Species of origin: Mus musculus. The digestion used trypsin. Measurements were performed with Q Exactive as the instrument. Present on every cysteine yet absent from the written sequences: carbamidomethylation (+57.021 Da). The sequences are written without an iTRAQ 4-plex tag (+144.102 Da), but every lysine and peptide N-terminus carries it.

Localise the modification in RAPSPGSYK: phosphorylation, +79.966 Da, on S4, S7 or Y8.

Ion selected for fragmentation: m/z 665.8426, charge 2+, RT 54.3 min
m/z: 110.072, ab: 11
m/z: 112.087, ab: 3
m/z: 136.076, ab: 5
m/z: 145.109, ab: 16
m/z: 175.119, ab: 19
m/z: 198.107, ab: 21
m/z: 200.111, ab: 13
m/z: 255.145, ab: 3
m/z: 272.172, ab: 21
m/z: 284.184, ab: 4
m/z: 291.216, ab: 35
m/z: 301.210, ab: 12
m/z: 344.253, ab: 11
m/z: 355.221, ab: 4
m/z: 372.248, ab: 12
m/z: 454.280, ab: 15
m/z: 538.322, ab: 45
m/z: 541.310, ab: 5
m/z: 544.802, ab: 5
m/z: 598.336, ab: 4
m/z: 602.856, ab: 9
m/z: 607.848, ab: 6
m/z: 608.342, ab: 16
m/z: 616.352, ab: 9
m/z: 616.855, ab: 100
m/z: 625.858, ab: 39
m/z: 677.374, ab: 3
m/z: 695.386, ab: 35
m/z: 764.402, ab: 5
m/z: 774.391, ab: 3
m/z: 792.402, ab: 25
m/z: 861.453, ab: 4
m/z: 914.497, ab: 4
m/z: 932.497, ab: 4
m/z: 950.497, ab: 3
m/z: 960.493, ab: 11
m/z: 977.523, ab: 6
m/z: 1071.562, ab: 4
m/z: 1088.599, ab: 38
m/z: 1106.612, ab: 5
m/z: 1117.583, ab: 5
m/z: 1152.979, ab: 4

Site: S4. Peptide: RAPS(+79.97)PGSYK. y3 at 541.310, y4 at 598.336 and y5 at 695.386: consistent with S4, not with S7. Judged by y2 at 454.280, y3 at 541.310 and y5 at 695.386, the fit is to S4 and not to Y8.

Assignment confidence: near certain, 99%
Ion assignments: [(112.087, "Imm-R-NH3"), (136.076, "Imm-Y"), (145.109, "tag ion"), (291.216, "y1"), (301.210, "b1"), (344.253, "a2"), (355.221, "b2-NH3"), (372.248, "b2"), (454.280, "y2"), (538.322, "b4-H3PO4"), (541.310, "y3"), (598.336, "y4"), (616.855, "parent-H3PO4 2+"), (677.374, "y5-H2O"), (695.386, "y5"), (764.402, "y6-H3PO4"), (861.453, "y7-H3PO4"), (932.497, "y8-H3PO4")]